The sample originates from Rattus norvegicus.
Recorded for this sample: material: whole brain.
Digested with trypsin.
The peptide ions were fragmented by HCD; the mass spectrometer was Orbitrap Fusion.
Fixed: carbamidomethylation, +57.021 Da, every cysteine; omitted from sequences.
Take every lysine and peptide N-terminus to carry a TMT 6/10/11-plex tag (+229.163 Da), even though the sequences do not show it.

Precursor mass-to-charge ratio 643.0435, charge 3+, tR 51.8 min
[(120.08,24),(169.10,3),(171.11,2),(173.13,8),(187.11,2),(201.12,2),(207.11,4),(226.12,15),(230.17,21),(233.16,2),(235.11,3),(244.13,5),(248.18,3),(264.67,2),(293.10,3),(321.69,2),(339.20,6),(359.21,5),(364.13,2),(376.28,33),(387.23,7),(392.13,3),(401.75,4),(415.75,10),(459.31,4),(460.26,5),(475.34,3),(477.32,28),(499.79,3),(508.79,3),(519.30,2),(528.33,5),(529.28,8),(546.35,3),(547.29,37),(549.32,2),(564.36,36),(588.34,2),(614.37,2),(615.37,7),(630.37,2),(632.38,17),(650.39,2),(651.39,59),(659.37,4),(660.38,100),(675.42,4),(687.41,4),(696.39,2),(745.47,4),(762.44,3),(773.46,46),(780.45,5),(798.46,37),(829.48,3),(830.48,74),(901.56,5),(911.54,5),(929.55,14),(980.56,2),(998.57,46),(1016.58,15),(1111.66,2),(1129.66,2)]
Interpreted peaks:
  376.28 y1 +K
  477.32 y2 +T
  564.36 y3 +S
  651.39 y4 +S
  798.46 y5 +F
  911.54 y6 +L
  998.57 y7 +S
  499.79 y7^2
  549.32 y8^2 +V
  359.21 b1 +E
  460.26 b2 +T
  547.29 b3 +S
  660.38 b4 +I
  773.46 b5 +I
  830.48 b6 +G
  929.55 b7 +V
  1016.58 b8 +S
  1129.66 b9 +L
  459.31 y2-H2O
  546.35 y3-H2O
  780.45 y5-H2O
  980.56 y7-H2O
  529.28 b3-H2O
  1111.66 b9-H2O
  519.30 a3
  632.38 a4
  745.47 a5
  901.56 a7
  169.10 internal-VS-H2O
  171.11 internal-IG
  173.13 internal-SI-CO
  187.11 internal-VS
  201.12 internal-SI
  207.11 internal-FS-CO
  226.12 internal-GVS-H2O
  235.11 internal-FS
  244.13 internal-GVS
  120.08 imm(F)
  230.17 intact tag
Call: ETSIIGVSLFSSTK
Certainty: firm
Calculated monoisotopic mass: 1926.1079 Da; Share of listed intensity explained: 88%; Bonds covered: 13 of 13; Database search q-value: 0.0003; Neutral mass: 1926.109 Da; Order taken from the database: none